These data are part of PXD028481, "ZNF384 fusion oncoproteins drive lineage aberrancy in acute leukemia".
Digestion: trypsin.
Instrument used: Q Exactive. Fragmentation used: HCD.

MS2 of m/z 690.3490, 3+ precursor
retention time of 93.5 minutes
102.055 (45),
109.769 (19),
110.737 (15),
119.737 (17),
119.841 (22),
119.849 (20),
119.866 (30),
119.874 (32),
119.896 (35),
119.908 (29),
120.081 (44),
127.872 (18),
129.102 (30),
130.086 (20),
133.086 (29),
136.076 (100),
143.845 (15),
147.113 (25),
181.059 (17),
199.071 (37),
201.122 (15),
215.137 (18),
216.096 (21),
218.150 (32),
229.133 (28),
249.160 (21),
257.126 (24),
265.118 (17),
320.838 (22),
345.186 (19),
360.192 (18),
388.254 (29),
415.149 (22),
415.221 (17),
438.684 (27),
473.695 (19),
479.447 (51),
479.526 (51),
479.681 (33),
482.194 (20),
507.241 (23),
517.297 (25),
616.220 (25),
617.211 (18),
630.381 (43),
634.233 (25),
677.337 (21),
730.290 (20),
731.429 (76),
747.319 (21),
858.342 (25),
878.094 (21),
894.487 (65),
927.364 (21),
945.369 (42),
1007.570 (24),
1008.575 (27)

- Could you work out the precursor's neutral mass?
  A neutral mass of 2068.025 Da follows from (m/z − 1.00728) × 3.

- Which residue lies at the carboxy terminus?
  The residue is lysine (K).

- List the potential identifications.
    QSSESDIESVIYTIEAVAK (almost certain)

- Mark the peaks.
  147.11 y1; 218.15 y2; 388.25 y4; 517.30 y5; 630.38 y6; 731.43 y7; 894.49 y8; 1007.57 y9; 216.10 b2; 634.23 b6; 747.32 b7; 129.10 y1-H2O; 130.09 y1-NH3; 201.12 y2-NH3; 199.07 b2-NH3; 415.15 b4-NH3; 616.22 b6-H2O; 617.21 b6-NH3; 730.29 b7-NH3; 858.34 b8-H2O; 945.37 b9-H2O; 215.14 int TI; 265.12 int YT; 415.22 int TIEA; 507.24 int YTIE; 102.06 imm E; 136.08 imm Y; 1008.58 y9+i

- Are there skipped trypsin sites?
  None present.

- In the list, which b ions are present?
  b2, b6 and b7.